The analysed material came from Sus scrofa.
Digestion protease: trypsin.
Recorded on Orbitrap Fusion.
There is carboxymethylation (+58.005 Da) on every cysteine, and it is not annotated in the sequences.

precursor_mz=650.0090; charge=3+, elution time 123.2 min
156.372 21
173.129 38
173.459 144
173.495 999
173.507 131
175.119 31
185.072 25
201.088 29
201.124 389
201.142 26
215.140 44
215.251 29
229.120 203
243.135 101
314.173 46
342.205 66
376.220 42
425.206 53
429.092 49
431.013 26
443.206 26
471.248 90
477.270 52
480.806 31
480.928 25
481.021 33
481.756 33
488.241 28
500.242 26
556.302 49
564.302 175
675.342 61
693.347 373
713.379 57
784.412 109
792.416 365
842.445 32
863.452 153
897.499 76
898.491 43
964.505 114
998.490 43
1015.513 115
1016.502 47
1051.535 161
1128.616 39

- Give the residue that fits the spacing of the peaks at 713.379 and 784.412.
  Subtraction gives 71.033, which matches the residue mass of alanine (A) (71.037).

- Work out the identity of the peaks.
  y(4)+ 376.220
y(5)+ 477.270
y(6)+ 564.302
y(7)+ 693.347
y(8)+ 792.416
y(9)+ 863.452
y(10)+ 964.505
y(11)+ 1051.535
b(2)+ 229.120
b(3)+ 342.205
b(4)+ 471.248
b(6)+ 713.379
b(7)+ 784.412
b(8)+ 897.499
y(7)-H2O+ 675.342
a(2)+ 201.124
EA internal 201.088
LE-CO internal 215.140
LE internal 243.135
LEA internal 314.173

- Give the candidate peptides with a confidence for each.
  DLLELEALSTAVESTGTAK
Est. probability: 0.99

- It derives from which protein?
  Major vault protein (MVP, A0A4X1TW99), residues 705 to 723 (shared; other genes: 7).

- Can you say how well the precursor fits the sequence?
  +0.2 ppm, based on a calculated m/z of 650.0089.

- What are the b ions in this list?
  b2, b3, b4, b6, b7 and b8.

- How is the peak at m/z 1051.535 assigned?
  The ion observed at m/z 1051.535 is y(11)+. It represents the last 11 residues (STAVESTGTAK), charge 1+.